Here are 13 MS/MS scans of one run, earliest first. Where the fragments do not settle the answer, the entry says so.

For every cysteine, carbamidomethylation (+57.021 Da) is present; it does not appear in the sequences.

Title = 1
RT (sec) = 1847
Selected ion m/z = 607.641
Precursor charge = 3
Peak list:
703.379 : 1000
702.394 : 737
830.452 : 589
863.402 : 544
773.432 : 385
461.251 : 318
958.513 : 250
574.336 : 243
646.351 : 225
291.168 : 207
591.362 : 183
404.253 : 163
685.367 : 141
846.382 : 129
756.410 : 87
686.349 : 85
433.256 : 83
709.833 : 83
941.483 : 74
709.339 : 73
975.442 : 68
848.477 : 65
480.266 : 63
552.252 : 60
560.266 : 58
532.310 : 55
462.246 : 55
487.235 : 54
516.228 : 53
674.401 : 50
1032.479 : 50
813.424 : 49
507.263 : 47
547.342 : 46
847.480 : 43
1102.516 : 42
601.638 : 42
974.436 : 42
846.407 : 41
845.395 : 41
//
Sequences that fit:
1) (pyro)-EIVHLQAGQCGNQIGSK (prob. 0.35)
2) (pyro)-EIVHIQAGQCGNQIGSK (prob. 0.35)
3) anything else (prob. 0.30)
Leucine and isoleucine cannot be told apart here.
Measured neutral mass: 1819.901 Da
Peak assignments (best match): 291.168 = y3; 404.253 = y4; 433.256 = a4; 461.251 = b4; 487.235 = y9-18^2; 516.228 = y10-17^2; 532.310 = y5; 560.266 = y11^2; 574.336 = b5; 601.638 = p-18^3; 646.351 = y6; 674.401 = a6; 685.367 = b6-17; 686.349 = y7-17; 702.394 = b6; 703.379 = y7; 709.339 = b13^2; 756.410 = b7-17; 773.432 = b7; 813.424 = b8-17; 830.452 = b8; 845.395 = y8-18; 846.382 = y8-17; 863.402 = y8; 941.483 = b9-17; 958.513 = b9; 974.436 = y9-17

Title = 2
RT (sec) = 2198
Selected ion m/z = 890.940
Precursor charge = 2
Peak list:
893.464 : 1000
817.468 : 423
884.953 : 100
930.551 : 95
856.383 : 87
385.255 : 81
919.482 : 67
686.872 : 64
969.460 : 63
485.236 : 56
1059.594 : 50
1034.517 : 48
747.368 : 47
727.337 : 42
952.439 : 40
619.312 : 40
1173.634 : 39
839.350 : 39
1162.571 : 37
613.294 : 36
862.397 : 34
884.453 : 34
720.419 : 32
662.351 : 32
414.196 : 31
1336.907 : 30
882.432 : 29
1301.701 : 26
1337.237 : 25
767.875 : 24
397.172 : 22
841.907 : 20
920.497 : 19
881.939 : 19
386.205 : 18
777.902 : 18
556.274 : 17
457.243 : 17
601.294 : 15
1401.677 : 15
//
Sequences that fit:
1) VFDKEQN(deam)GSISSAELR (prob. 0.90)
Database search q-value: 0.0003
Measured neutral mass: 1779.865 Da
Peak assignments: 601.294 = b5-18; 619.312 = b5; 662.351 = y6; 747.368 = b6; 767.875 = y14^2; 862.397 = b7; 881.939 = p-18^2; 882.432 = p-17^2; 919.482 = y9; 1034.517 = y10; 1162.571 = y11

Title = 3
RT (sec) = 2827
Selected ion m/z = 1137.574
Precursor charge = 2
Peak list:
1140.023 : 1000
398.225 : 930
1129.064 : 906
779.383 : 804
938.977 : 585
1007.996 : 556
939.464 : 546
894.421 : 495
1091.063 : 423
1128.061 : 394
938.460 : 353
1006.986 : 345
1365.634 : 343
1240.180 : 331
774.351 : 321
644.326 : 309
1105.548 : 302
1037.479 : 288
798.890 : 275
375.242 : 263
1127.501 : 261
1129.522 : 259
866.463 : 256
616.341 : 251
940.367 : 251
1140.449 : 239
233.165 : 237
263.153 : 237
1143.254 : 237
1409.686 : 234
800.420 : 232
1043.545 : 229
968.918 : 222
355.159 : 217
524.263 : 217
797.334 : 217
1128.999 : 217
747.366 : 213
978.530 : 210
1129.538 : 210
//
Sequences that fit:
1) LFHPEQLISGKEDAANNYAR with an M+1 precursor (prob. 0.75)
2) anything else (prob. 0.25)
Measured neutral mass: 2273.133 Da (M+1 peak)
Peak assignments: 233.165 = a2; 355.159 = int. PEQ; 398.225 = b3; 779.383 = y7; 894.421 = y8; 938.460 = y17^2; 978.530 = b8; 1006.986 = y18^2; 1105.548 = b10-17; 1128.061 = p-18^2

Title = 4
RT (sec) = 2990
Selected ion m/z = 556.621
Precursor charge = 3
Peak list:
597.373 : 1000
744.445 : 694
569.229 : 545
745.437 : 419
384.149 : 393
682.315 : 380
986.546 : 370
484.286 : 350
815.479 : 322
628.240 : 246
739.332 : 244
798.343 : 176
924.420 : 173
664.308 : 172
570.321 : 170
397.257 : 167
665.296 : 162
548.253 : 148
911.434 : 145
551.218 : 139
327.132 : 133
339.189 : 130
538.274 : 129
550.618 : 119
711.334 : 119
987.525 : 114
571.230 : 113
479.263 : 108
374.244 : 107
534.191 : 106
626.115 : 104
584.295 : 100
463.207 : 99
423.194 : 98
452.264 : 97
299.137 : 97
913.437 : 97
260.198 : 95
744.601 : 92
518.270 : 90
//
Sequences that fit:
1) GAS(-h2o)EGQGLGNAFLSHIK (prob. 0.50)
2) GASE(-h2o)GQGLGNAFLSHIK (prob. 0.30)
3) anything else (prob. 0.20)
Localization is not certain.
Measured neutral mass: 1666.841 Da
Peak assignments (best match): 260.198 = y2; 299.137 = a4; 327.132 = b4; 384.149 = b5; 397.257 = y3; 484.286 = y4; 550.618 = p-18^3; 551.218 = b7-18; 569.229 = b7; 570.321 = y11-17^2; 597.373 = y5; 664.308 = b8-18; 665.296 = b8-17; 682.315 = b8; 739.332 = b9; 744.445 = y6; 815.479 = y7; 924.420 = b11; 986.546 = y9

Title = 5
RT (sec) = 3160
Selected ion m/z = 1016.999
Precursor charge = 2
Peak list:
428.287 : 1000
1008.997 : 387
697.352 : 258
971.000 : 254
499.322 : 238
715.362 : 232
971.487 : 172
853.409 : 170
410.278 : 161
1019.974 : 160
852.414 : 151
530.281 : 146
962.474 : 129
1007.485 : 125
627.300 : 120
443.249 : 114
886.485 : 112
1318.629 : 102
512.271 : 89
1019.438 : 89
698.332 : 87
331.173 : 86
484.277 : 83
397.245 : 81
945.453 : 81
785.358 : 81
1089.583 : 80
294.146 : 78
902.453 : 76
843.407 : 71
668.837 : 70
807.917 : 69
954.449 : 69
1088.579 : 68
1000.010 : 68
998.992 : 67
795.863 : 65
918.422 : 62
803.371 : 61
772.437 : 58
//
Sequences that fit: no peptide assigned
Measured neutral mass: 2031.983 Da

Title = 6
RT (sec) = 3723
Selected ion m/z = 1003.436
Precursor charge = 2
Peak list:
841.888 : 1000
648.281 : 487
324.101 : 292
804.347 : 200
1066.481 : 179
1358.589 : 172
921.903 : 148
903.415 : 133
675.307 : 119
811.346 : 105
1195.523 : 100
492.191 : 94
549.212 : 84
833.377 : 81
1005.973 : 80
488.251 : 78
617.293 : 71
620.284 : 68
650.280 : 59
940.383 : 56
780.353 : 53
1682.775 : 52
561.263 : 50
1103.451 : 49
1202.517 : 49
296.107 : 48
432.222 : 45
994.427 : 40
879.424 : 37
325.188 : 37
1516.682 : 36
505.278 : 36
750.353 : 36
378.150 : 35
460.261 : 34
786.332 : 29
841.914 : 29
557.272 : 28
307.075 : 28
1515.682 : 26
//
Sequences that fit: unidentified
Measured neutral mass: 2004.857 Da

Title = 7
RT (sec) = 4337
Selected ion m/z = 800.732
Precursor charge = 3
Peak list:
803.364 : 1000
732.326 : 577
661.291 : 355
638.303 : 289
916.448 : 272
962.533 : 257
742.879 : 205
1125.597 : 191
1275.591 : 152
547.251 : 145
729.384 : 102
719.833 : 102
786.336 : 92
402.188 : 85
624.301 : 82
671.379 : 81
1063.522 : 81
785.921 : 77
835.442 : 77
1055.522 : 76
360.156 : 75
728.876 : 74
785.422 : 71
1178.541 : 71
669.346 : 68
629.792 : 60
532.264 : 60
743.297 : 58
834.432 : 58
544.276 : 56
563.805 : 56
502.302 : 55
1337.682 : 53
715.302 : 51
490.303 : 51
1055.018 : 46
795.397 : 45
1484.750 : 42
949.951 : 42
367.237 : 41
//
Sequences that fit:
1) FKP(ox)LPSIYYPDFIAANQEDR (prob. 0.65)
2) anything else (prob. 0.35)
Measured neutral mass: 2399.174 Da
Peak assignments: 360.156 = int. PDF; 402.188 = y7^2; 502.302 = b4; 532.264 = y9^2; 544.276 = int. PDFIA; 547.251 = y4; 624.301 = int. PSIYY; 629.792 = y11-17^2; 638.303 = y11^2; 661.291 = y5; 669.346 = b11^2; 715.302 = y6-17; 719.833 = y12^2; 732.326 = y6; 742.879 = b12^2; 786.336 = y7-17; 803.364 = y7; 916.448 = y8; 949.951 = y16^2; 962.533 = b8; 1063.522 = y9; 1125.597 = b9; 1178.541 = y10; 1275.591 = y11; 1337.682 = b11; 1484.750 = b12

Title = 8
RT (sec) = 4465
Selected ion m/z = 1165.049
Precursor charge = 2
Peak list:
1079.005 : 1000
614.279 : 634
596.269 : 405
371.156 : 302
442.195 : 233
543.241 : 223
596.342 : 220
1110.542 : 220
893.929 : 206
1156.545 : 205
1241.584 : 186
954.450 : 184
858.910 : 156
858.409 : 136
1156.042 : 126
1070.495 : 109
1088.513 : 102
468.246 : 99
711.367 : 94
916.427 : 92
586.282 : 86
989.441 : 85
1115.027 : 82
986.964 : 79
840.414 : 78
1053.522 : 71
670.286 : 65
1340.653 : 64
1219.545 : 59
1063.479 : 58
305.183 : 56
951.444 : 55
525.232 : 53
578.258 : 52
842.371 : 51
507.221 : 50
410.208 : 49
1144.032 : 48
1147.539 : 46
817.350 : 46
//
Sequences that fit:
1) TAPSADAPMFVMGVNEDKYTGK (prob. 0.99)
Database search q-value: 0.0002
Measured neutral mass: 2328.083 Da
Peak assignments: 305.183 = y3; 371.156 = int. PSAD; 410.208 = b5-18; 442.195 = int. PSADA; 468.246 = y4; 525.232 = b6-18; 543.241 = b6; 586.282 = a7; 596.269 = b7-18; 596.342 = y5; 614.279 = b7; 711.367 = y6; 840.414 = y7; 842.371 = b9; 858.409 = y15^2; 858.910 = y15^2+i; 893.929 = y16^2; 951.444 = y17^2; 954.450 = y8; 986.964 = y18^2; 989.441 = b10; 1053.522 = y9; 1063.479 = b20^2; 1070.495 = b11-18; 1079.005 = y20^2; 1088.513 = b11; 1110.542 = y10; 1156.042 = p-18^2; 1156.545 = p-18^2+i; 1219.545 = b12; 1241.584 = y11; 1340.653 = y12

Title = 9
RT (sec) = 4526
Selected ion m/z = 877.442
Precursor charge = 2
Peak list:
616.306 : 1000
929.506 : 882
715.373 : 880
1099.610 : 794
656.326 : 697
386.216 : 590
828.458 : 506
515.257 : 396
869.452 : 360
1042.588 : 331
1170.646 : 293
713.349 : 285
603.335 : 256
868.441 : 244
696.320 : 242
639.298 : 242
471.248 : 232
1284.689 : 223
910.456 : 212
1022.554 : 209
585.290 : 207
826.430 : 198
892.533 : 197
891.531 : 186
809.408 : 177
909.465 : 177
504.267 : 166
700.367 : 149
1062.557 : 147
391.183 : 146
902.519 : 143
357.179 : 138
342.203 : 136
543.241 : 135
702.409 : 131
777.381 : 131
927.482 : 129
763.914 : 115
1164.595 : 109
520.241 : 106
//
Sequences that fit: no peptide assigned
Measured neutral mass: 1752.869 Da

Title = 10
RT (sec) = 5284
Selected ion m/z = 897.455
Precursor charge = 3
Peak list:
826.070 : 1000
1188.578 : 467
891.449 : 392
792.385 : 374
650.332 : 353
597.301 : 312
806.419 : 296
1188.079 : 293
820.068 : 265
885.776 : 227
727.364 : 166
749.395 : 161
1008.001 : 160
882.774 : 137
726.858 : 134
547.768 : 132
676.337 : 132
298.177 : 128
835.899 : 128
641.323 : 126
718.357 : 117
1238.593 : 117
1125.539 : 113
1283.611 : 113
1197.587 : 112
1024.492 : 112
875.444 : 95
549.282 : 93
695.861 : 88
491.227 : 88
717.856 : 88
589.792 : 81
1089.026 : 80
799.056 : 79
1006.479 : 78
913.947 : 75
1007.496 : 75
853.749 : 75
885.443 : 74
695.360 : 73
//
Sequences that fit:
1) LTTPTYGD(-h2o)LNHLVSATMSGVTTCLR (prob. 0.30)
2) anything else (prob. 0.70)
Measured neutral mass: 2689.343 Da
Peak assignments: 298.177 = b3-18; 549.282 = y4; 589.792 = y11-18^2; 650.332 = y5; 695.360 = b13-18^2; 695.861 = b13-18^2+i; 749.395 = y6; 792.385 = y22^3; 806.419 = y7; 826.070 = y23^3; 875.444 = y8-18; 891.449 = p-18^3; 1006.479 = y9-18; 1007.496 = y19^2; 1008.001 = y19^2+i; 1024.492 = y9; 1089.026 = y20^2; 1125.539 = y10; 1188.079 = y22^2; 1188.578 = y22^2+i; 1238.593 = y23^2; 1283.611 = y12

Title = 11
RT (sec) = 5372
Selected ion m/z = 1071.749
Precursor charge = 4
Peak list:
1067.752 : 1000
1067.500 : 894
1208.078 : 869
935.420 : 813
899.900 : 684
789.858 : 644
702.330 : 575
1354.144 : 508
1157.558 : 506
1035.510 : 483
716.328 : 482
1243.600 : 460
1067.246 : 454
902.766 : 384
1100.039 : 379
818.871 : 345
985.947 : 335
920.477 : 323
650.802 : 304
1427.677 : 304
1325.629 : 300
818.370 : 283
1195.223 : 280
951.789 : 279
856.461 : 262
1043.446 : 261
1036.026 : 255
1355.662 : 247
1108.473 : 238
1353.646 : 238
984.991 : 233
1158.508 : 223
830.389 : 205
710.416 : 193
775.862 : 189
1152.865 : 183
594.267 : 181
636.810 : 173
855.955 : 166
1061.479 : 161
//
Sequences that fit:
1) KADED(me)IGAGDQGLM(ox)FGYATDETEECMPLTVVLSHQLNAK (prob. 0.10)
2) KADEDIGAGD(me)QGLM(ox)FGYATDETEECMPLTVVLSHQLNAK (prob. 0.10)
3) KAD(me)EDIGAGDQGLM(ox)FGYATDETEECMPLTVVLSHQLNAK (prob. 0.10)
4) KADE(me)DIGAGDQGLM(ox)FGYATDETEECMPLTVVLSHQLNAK (prob. 0.05)
5) anything else (prob. 0.65)
Localization is not certain.
Measured neutral mass: 4282.967 Da
Peak assignments (best match): 710.416 = y13^2; 716.328 = b14^2; 789.858 = b15^2; 818.370 = b16^2; 818.871 = b16^2+i; 855.955 = y15^2; 856.461 = y15^2+i; 899.900 = b17^2; 902.766 = y24^3; 920.477 = y16^2; 935.420 = b18^2; 951.789 = y25^3; 984.991 = y17^2; 985.947 = b19^2; 1035.510 = y18^2; 1043.446 = b20^2; 1067.246 = p-18^4; 1067.500 = p-17^4; 1067.752 = p-17^4+i; 1100.039 = y19^2; 1157.558 = y20^2; 1158.508 = b22^2; 1208.078 = y21^2; 1243.600 = y22^2; 1353.646 = y24^2; 1354.144 = y24^2+i

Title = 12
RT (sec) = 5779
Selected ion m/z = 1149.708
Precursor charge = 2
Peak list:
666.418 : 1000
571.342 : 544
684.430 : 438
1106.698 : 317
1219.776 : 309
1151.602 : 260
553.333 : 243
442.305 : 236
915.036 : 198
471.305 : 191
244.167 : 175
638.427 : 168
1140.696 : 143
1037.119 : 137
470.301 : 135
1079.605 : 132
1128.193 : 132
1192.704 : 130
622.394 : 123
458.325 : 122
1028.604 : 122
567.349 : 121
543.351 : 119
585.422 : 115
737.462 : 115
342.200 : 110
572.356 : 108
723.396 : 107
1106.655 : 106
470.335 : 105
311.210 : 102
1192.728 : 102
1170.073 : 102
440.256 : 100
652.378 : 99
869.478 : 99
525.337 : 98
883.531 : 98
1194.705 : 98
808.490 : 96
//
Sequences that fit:
1) LLSGVTIAQ(-nh3)GGVLPNIQAILLPK (prob. 0.30)
2) anything else (prob. 0.70)
Measured neutral mass: 2297.401 Da
Peak assignments: 244.167 = y2; 442.305 = a5; 470.301 = b5; 470.335 = y4; 543.351 = a6; 553.333 = b6-18; 571.342 = b6; 666.418 = b7-18; 684.430 = b7; 737.462 = b8-18; 915.036 = y18^2; 1079.605 = b12; 1106.698 = y10; 1140.696 = p-18^2; 1192.704 = b13; 1219.776 = y11

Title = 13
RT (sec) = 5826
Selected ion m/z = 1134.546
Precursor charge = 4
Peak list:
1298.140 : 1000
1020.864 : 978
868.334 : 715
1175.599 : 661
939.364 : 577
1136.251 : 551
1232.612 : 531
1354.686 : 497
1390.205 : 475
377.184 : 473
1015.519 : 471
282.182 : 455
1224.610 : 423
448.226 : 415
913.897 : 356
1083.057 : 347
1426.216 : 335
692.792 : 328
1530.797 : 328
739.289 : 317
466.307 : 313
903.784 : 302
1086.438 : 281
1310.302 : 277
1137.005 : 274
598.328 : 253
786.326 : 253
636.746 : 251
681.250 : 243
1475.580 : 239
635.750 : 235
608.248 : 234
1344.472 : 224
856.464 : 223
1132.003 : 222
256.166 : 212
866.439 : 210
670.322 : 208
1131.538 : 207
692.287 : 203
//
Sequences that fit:
1) VYNACMEAFDCLPLAALMNGQFLCVHGGLSPEIHTLEDIK with an M+1 precursor (prob. 0.90)
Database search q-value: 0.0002
Measured neutral mass: 4534.155 Da (M+1 peak)
Peak assignments: 256.166 = int. LAA; 282.182 = int. PLA; 377.184 = b3; 448.226 = b4; 608.248 = b5; 739.289 = b6; 868.334 = b7; 939.364 = b8; 1020.864 = y28^3; 1083.057 = y19^2; 1086.438 = b9; 1175.599 = y21^2; 1232.612 = y22^2; 1298.140 = y23^2; 1344.472 = b11-17; 1354.686 = y24^2; 1390.205 = y25^2; 1530.797 = y28^2

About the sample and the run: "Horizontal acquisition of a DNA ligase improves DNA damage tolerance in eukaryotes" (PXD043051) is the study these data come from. Origin (species): Adineta vaga. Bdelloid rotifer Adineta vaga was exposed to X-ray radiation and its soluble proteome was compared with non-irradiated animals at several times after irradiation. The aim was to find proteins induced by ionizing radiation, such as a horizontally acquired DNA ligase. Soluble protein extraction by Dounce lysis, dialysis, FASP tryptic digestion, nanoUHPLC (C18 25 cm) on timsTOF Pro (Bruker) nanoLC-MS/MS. Sample details: material: whole animal soluble protein extract. Digestion: trypsin. MS/MS acquired on timsTOF Pro.